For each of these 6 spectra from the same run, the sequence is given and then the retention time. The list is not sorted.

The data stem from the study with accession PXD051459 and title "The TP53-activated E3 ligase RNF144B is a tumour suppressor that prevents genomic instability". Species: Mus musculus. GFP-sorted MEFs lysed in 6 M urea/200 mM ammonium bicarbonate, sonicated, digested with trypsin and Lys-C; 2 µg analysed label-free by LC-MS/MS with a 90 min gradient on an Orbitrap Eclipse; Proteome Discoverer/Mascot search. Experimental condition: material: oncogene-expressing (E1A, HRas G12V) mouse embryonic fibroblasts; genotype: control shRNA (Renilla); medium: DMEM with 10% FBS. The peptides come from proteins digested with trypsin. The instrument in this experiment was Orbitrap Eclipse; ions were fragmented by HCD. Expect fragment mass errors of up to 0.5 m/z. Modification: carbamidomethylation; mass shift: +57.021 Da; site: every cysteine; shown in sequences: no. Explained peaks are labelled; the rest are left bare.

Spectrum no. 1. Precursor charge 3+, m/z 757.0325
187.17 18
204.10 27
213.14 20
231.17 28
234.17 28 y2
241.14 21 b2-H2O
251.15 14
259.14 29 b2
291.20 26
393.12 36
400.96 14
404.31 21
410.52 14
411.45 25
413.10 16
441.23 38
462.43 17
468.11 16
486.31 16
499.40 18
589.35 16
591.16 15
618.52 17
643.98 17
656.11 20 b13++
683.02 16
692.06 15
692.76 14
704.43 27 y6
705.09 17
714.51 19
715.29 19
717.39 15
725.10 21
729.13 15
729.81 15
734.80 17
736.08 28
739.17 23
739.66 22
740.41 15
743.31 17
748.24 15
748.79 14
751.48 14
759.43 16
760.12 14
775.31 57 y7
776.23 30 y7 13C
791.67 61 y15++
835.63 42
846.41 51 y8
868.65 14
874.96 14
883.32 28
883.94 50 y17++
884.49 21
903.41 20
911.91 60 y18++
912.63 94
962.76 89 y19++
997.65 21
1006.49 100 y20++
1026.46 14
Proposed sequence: EESTGPSPTHTGELAAIEVESK (confidence 99%)
Recorded at 50.1 min

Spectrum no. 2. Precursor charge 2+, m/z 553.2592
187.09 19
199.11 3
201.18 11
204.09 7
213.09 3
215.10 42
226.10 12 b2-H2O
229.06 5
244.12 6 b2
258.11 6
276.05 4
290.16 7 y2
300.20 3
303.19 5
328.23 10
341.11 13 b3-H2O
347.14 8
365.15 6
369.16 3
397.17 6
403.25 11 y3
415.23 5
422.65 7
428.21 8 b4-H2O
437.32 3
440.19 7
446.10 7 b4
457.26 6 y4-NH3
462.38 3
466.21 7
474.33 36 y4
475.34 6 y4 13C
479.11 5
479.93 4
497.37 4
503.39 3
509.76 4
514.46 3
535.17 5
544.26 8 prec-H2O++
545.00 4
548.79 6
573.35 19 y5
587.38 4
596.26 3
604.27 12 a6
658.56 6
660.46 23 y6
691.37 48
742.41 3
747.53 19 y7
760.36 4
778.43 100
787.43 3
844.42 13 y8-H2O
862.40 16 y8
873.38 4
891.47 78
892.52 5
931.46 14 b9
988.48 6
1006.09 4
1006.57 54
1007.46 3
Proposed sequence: ENDSSVAIDR (confidence 99%)
Recorded at 21.6 min

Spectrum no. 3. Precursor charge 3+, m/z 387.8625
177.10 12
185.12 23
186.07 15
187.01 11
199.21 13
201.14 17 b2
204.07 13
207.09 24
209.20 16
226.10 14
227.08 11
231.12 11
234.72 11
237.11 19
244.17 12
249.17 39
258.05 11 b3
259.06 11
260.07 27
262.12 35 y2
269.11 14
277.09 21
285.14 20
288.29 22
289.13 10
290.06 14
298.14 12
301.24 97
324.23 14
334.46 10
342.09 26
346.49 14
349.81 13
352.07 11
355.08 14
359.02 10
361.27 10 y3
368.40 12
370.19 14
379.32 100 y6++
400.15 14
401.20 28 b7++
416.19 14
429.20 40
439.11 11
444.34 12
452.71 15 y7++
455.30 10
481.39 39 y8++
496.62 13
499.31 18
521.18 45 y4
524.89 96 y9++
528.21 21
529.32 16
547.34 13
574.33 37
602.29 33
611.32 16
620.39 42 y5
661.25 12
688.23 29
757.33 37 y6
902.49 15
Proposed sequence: LSGFHVCVDK (confidence 99%)
Recorded at 34.3 min

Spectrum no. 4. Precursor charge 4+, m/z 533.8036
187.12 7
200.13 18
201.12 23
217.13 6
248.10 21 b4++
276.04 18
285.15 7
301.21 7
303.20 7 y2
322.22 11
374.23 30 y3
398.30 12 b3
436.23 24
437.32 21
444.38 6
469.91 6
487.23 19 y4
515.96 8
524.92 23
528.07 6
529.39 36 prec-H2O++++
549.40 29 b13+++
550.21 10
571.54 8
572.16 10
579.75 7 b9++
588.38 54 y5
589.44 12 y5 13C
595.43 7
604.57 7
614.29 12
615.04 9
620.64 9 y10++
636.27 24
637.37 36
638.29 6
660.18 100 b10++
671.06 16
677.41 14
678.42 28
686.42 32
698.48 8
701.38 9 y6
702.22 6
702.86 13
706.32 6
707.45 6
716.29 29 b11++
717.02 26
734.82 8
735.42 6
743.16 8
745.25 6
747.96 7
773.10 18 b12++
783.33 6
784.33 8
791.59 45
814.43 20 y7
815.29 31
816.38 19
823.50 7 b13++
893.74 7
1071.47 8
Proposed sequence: RQLPVLWHQCLLTLAQR (confidence 99%)
Recorded at 70.0 min

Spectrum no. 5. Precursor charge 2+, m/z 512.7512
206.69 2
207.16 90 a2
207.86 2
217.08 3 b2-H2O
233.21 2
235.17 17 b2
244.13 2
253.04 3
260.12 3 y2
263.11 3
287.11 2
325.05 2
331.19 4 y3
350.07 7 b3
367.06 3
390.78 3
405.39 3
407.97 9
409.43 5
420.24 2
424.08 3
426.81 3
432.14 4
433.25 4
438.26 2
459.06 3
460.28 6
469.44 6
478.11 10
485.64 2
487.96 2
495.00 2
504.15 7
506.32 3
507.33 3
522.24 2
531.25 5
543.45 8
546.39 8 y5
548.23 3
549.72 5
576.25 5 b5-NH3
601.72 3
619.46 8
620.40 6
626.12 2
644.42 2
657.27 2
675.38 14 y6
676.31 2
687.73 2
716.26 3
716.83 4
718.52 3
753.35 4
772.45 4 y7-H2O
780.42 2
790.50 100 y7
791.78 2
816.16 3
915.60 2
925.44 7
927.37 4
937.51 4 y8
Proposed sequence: SFDENTAIK (confidence 99%)
Recorded at 28.8 min

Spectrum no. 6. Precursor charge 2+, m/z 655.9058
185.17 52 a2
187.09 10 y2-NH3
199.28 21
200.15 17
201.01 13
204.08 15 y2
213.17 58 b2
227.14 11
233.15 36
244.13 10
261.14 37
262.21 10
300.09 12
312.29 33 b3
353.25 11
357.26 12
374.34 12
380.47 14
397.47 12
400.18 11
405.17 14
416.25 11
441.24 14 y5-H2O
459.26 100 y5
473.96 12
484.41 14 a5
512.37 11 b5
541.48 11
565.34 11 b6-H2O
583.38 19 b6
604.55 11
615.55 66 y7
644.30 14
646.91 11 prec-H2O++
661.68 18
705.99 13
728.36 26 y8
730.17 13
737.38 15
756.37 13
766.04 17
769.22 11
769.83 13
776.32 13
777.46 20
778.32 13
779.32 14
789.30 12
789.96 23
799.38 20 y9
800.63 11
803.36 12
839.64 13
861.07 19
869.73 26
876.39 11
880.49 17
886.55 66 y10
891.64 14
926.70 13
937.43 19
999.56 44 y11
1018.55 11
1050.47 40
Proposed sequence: LVVLSALGVPGTGK (confidence 99%)
Recorded at 79.8 min